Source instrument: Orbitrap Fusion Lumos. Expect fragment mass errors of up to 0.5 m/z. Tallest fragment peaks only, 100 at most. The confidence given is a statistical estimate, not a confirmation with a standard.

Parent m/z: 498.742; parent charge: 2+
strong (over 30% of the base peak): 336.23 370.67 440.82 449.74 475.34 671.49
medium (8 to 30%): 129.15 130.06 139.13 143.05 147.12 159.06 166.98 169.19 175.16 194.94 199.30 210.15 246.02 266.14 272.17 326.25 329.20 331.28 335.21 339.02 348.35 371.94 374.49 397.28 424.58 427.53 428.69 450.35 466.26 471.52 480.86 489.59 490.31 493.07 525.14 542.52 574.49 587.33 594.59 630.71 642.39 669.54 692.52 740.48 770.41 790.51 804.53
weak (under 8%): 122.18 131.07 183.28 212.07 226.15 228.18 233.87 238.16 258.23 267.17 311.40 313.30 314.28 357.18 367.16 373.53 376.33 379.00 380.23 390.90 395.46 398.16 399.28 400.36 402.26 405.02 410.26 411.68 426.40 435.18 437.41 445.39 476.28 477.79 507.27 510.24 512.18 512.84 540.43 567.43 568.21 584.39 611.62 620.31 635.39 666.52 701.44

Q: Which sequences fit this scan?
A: GTS(+79.97)PVTQVK [0.95]

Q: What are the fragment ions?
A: y7-H3PO4++ = 370.67; p-H3PO4++ = 449.74; y6+ = 671.49; y6++ = 336.23; y4+ = 475.34; y1-H2O+ = 129.15; y5+ = 574.49; y1+ = 147.12; y7-H3PO4+ = 740.48; b2+ = 159.06; b3+ = 326.25; y4+ 13C = 476.28